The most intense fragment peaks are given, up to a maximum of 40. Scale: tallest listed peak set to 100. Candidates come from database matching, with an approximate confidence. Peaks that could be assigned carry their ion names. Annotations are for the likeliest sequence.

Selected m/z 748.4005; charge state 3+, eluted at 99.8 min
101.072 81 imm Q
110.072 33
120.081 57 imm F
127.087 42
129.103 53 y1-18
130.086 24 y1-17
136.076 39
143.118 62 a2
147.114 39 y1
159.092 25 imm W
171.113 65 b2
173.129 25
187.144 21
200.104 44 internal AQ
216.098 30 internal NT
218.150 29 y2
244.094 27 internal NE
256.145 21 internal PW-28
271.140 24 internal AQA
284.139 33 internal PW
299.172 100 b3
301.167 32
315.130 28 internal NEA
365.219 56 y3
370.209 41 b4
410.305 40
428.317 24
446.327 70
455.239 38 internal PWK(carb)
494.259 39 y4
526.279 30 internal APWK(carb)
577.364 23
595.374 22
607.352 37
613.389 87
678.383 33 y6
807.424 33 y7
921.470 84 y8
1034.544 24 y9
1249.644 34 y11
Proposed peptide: VAQAPWK(carb)AVNTLNEALEFAK
Confidence: firm
PTMs: carbamylation on K7
Elemental formula: C102H159N27O30
Matched intensity: 70%
Bonds covered: 12 of 19
Organism: Homo sapiens
Precursor neutral mass: 2242.180 Da
Order not fixed by the main ion series: V1-A2, P5-V9, N10-T11, A15-L16

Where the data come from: organism=Homo sapiens. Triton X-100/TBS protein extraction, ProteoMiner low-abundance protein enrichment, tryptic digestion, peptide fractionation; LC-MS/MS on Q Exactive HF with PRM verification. The sample: material: liver tissue; method: LC-MS/MS, Q Exactive HF. The proteins underwent trypsin digestion. The spectra were recorded with HCD fragmentation.